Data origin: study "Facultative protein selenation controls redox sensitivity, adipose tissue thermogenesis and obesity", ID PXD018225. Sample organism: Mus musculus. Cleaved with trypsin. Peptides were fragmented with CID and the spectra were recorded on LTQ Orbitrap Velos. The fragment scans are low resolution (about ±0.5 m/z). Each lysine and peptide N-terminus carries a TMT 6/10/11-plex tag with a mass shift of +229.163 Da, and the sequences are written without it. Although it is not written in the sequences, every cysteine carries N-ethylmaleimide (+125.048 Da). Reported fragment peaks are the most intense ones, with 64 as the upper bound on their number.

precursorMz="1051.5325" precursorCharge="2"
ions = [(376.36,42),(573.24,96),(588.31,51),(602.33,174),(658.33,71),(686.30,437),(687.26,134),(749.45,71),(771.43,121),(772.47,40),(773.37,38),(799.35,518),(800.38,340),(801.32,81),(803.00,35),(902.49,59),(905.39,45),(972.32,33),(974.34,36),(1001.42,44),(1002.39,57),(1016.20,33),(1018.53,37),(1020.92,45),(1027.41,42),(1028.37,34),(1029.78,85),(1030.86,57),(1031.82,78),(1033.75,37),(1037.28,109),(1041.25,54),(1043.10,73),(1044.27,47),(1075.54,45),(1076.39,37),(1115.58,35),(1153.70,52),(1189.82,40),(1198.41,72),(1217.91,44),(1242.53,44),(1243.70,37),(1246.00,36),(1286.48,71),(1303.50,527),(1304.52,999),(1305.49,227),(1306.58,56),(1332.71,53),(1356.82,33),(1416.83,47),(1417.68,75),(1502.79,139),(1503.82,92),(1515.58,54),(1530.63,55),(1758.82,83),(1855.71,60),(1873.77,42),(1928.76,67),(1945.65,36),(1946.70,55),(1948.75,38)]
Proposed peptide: DCLIPMGITSENVAER
Certainty: fairly high
Runners-up: none in contention
Molecular formula: C86[13C]4H149N22[15N]O30S2
Monoisotopic mass: 2101.0387 Da
Error: +5.6 ppm
Explained intensity: 41%
Backbone bonds with an ion: 7 of 15
From protein: 3-ketoacyl-CoA thiolase B, peroxisomal (Acaa1b, Q8VCH0)
Species: Mus musculus
Observed mass: 2101.050 Da
Residues the ladder does not order: D1-C2, P5-M6, T9-E11, N12-R16
Assigned peaks: 573.24 = b2, 588.31 = y5, 658.33 = a3, 686.30 = b3, 687.26 = b3 M+1, 771.43 = a4, 799.35 = b4, 800.38 = b4 M+1, 905.39 = y8, 1001.42 = y9-NH3, 1018.53 = y9, 1027.41 = b6, 1028.37 = b6 M+1, 1075.54 = y10, 1076.39 = y10 M+1, 1286.48 = y12-NH3, 1303.50 = y12, 1416.83 = y13